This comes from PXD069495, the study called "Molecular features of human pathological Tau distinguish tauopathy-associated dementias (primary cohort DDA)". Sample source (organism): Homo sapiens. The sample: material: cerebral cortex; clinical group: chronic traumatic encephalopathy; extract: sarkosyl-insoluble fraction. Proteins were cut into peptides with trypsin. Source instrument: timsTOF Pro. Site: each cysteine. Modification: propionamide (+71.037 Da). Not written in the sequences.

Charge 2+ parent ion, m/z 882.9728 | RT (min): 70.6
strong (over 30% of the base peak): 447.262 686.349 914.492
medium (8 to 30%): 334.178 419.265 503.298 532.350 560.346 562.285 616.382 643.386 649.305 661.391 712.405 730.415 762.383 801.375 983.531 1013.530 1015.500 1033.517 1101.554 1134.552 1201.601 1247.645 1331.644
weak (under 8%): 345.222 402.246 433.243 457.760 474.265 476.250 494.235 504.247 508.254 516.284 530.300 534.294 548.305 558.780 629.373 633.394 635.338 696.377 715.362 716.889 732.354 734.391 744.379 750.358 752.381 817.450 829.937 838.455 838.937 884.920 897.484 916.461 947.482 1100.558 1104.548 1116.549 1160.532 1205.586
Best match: LGYILTCP[Oxidation]SNLGTGLR
How sure: 0.75
Neutral mass: 1763.931 Da
Fragment ions:
334.178 b3
345.222 y3
419.265 a4
447.262 b4
503.298 y5
532.350 a5
560.346 b5
616.382 y6
633.394 a6
643.386 b6-H2O
661.391 b6
712.405 y7-H2O
730.415 y7
817.450 y8
1104.548 y10
1205.586 y11